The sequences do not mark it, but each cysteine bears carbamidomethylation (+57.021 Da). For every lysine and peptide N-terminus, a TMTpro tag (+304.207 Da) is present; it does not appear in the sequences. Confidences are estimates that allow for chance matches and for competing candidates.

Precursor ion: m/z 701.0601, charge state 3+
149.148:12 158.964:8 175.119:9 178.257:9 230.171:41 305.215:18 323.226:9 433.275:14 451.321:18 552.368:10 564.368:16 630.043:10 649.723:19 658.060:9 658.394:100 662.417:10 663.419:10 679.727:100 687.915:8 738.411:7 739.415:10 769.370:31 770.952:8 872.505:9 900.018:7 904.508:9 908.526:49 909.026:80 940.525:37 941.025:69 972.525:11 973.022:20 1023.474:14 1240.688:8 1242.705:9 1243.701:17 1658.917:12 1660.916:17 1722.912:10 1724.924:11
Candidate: QM(+15.99)M(+15.99)GGFKETK
Certainty: 0.90
Lower-ranked matches: -
Intensity explained: 19% | Backbone bonds with an ion: 4 of 9 | Organism: Mus musculus | Observed mass: 2100.158 Da | Residues whose order the peaks leave open: G4-E8
Peak identities:
305.215 → whole tag
433.275 → b1
451.321 → y1
552.368 → y2
679.727 → parent-CH4SO 3+
687.915 → y7 2+

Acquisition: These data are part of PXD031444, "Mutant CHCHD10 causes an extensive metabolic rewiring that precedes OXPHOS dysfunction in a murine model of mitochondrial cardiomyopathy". The sample was taken from Mus musculus. Recorded for this sample: material: heart. Proteins were cut into peptides with trypsin. Instrument = Orbitrap Fusion Lumos; fragmentation = HCD.